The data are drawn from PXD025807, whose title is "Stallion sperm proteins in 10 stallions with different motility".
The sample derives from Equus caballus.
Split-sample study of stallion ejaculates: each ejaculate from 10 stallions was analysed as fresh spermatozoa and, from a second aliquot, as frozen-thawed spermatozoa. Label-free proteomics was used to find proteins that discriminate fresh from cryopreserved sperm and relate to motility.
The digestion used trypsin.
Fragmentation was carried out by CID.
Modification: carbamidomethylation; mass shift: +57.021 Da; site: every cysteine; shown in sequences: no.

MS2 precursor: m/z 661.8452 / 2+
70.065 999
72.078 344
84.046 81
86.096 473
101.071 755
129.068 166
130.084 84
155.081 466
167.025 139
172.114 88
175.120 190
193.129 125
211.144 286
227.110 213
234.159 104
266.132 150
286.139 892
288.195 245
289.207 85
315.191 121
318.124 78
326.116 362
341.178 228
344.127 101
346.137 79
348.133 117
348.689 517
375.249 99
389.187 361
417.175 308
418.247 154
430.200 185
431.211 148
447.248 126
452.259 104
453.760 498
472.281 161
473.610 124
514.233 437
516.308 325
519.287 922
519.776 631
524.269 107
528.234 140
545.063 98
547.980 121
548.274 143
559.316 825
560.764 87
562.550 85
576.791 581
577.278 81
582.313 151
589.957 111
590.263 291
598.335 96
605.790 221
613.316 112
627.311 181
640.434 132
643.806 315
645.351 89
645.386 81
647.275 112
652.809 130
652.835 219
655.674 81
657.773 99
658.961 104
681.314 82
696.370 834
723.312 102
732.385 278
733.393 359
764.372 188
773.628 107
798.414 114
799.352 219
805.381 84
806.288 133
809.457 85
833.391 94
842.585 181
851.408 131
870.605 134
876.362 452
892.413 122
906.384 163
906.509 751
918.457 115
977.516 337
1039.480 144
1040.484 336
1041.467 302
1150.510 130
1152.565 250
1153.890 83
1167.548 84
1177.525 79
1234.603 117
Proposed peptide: VADMPLHSPLSR
Estimated confidence: 99%
Modified residues: none; Chemical formula: C57H95N17O17S; Monoisotopic mass: 1321.6813 Da; Error: -4.1 ppm
Identified fragments:
- 175.120: y1
- 472.281: y4
- 559.316: y5
- 696.370: y6
- 348.689: y6++
- 809.457: y7
- 906.509: y8
- 453.760: y8++
- 519.287: y9++
- 1152.565: y10
- 576.791: y10++
- 286.139: b3
- 417.175: b4
- 514.233: b5
- 627.311: b6
- 764.372: b7
- 851.408: b8
- 833.391: b8-H2O
- 652.835: precursor-H2O++
- 211.144: int. PL
- 344.127: int. DMP
- 70.065: Imm-P
- 72.078: Imm-V
- 86.096: Imm-L/I